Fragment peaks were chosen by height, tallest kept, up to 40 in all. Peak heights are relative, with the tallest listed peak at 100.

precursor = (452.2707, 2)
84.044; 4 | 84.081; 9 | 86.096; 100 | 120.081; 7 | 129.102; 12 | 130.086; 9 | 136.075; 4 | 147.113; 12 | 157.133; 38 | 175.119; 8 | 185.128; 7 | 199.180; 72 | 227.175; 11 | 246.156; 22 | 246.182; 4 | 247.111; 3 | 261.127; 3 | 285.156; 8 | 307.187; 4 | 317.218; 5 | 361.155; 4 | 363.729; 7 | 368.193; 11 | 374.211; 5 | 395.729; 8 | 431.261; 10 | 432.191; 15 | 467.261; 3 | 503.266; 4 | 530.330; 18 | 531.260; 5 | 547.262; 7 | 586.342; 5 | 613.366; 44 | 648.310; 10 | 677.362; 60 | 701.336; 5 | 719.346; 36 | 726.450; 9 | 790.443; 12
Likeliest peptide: LIM[Oxidation]VNAVK (99%)
Modifications: oxidation on M3 | Calculated mass: 902.5259 Da | Precursor mass error: +1.0 ppm | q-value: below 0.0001 | Order not fixed by the main ion series: none
Ions assigned: 86.10 L/I immonium, 199.18 a2, 677.36 y6, 613.37 y6-CH4SO, 530.33 y5, 432.19 M[Oxidation]VNA internal, 790.44 y7, 147.11 y1, 129.10 y1-H2O, 227.18 b2, 431.26 y4, 84.08 K-NH3 immonium, 130.09 y1-NH3, 726.45 y7-CH4SO, 395.73 y7++, 285.16 VNA internal, 363.73 y7-CH4SO++, 374.21 b3, 317.22 y3, 361.16 M[Oxidation]VN internal, 246.18 y2, 261.13 IM[Oxidation] internal, 247.11 M[Oxidation]V internal

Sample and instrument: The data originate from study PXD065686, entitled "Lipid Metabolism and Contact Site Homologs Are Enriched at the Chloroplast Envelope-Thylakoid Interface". organism=Lathyrus oleraceus. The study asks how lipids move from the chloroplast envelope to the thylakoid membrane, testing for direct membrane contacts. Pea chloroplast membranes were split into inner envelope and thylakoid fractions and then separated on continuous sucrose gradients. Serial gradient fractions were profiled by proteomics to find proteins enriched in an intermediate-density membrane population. Sample details: material: chloroplast membrane fraction; extract: sucrose gradient membrane fraction, in-gel tryptic digest. The protease used was trypsin. What were the spectra measured on? Orbitrap Eclipse.